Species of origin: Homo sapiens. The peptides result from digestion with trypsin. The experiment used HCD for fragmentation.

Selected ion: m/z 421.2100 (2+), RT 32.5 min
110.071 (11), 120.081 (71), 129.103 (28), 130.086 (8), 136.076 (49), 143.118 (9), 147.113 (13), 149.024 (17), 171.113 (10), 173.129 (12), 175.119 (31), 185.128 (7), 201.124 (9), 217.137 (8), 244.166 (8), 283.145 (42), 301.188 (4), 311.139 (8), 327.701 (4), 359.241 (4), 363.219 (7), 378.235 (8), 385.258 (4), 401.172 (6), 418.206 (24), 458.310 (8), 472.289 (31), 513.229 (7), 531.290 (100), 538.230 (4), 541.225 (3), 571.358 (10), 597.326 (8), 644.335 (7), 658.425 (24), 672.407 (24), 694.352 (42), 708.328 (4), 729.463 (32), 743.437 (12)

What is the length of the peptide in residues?
6 residues long.

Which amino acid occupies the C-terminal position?
R = arginine.

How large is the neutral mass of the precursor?
840.405 Da, obtained as 2 × (m/z − 1.00728).

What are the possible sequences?
FYINER
Match probability: 0.90

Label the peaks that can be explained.
120.081 immonium F; 136.076 immonium Y; 175.119 y1; 283.145 a2; 311.139 b2; 418.206 y3; 531.290 y4; 694.352 y5

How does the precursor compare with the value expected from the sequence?
The error is -9.0 ppm relative to the theoretical m/z of 421.2138.

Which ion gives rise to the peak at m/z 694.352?
The peak at m/z 694.352 is assigned to y5, which represents the last 5 residues (YINER), charge 1+.